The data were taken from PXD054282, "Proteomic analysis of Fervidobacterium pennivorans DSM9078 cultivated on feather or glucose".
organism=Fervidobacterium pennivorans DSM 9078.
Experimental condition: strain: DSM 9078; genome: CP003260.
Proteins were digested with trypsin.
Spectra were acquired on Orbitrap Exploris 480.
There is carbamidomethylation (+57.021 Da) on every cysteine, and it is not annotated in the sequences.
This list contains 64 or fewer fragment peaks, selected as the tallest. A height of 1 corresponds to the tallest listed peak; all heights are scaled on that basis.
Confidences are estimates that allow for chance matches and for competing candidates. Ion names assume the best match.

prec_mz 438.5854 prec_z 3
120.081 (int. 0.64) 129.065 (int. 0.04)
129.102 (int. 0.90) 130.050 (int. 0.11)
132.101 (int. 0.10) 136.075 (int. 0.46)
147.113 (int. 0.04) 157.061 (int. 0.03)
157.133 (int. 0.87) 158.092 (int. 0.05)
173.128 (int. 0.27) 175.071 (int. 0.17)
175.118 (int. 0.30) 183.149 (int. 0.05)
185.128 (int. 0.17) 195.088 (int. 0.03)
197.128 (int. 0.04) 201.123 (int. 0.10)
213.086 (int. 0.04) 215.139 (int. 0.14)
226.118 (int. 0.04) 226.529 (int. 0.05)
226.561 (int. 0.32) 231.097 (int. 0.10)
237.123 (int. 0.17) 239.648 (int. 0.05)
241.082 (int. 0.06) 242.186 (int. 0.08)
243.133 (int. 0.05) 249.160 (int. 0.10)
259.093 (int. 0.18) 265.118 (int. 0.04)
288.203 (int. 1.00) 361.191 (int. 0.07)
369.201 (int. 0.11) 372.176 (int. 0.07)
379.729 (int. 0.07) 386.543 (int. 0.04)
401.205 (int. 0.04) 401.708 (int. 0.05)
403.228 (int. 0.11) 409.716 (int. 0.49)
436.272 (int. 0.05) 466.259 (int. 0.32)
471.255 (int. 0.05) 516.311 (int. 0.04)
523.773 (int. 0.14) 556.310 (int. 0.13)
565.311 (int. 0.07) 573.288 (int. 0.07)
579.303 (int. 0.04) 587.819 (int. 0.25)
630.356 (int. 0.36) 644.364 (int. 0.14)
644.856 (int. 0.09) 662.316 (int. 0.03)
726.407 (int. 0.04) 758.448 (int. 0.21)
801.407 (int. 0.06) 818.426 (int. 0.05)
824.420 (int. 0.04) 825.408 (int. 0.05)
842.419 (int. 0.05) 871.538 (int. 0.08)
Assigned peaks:
* 157.133 = a(2)
* 158.092 = y(1)-NH3
* 175.118 = y(1)
* 185.128 = b(2)
* 288.203 = y(2)
* 372.176 = internal LEE
* 379.729 = y(6)^2+
* 403.228 = y(3)
* 436.272 = y(7)^2+
* 471.255 = internal KNID
* 516.311 = y(4)
* 556.310 = y(9)-H2O^2+
* 565.311 = y(9)^2+
* 630.356 = y(5)
* 758.448 = y(6)
* 871.538 = y(7)
What it could be:
* ALEELKNIDIR [0.99]
Modified residues: none
Molecular formula: C57H100N16O19
Theoretical neutral mass: 1312.7351 Da
Share of listed intensity explained: 36%
Bonds covered: 8 of 10
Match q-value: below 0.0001
Protein: Membrane carboxypeptidase (Penicillin-binding protein) (Ferpe_1140, H9UCJ8)
Protein positions: 231-241
Order not shown by the fragments: A1-L2